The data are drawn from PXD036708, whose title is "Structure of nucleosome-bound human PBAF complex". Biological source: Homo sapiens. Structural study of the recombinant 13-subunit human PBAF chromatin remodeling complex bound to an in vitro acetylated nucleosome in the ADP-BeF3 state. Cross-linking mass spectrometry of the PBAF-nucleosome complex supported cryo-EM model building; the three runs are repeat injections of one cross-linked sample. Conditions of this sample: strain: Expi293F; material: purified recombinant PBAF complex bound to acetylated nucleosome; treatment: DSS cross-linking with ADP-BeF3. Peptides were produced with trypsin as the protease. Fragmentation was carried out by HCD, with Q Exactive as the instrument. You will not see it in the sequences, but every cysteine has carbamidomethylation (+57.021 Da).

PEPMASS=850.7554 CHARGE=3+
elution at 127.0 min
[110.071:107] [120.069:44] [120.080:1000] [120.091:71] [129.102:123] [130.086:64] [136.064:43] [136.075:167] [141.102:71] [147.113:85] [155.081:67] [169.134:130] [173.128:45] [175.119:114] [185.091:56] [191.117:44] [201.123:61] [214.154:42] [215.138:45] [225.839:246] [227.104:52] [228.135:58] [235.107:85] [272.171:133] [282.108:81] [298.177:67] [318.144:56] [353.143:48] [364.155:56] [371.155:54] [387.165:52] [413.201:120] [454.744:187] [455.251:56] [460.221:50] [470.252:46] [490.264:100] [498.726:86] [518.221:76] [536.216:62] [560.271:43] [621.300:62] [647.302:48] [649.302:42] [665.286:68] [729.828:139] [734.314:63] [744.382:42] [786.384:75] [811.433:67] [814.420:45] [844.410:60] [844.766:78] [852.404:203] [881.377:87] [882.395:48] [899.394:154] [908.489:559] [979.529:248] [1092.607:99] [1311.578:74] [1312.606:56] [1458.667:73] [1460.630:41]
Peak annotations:
m/z 147.113: y1 +K
m/z 811.433: y7
m/z 908.489: y8 +P
m/z 454.744: y8^2+
m/z 979.529: y9 +A
m/z 490.264: y9^2+
m/z 1092.607: y10 +I
m/z 371.155: b4
m/z 518.221: b5 +F
m/z 665.286: b6 +F
m/z 899.394: b8 +SF
m/z 1311.578: b12
m/z 1458.667: b13 +F
m/z 129.102: y1-18
m/z 130.086: y1-17
m/z 282.108: b3-18
m/z 353.143: b4-18
m/z 734.314: b7-18
m/z 881.377: b8-18
m/z 185.091: a2
m/z 844.766: precursor-18^3+
m/z 155.081: int(PG)
m/z 173.128: int(VT-28)
m/z 201.123: int(VT)
m/z 235.107: int(FS)
m/z 298.177: int(PVT)
m/z 318.144: int(PGY)
m/z 413.201: int(PVTD)
m/z 536.216: int(PGYSM)
m/z 560.271: int(PVTDF)
m/z 649.302: int(PGYSMI)
m/z 120.080: Imm-F
m/z 136.075: Imm-Y
Top candidate: DPSAFFSFPVTDFIAPGYSMIIK
Confidence in the match: strong
Other candidates: nothing close
Chemical formula: C123H176N24O33S; Calculated monoisotopic mass: 2549.2552 Da; Matched intensity: 64%; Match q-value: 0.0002; Protein match: Bromodomain-containing protein 7 (BRD7, Q9NPI1); Residues: 151-173; Organism: Homo sapiens; Order not shown by the fragments: D1-A4, S7-F8, P9-D12, G17-I22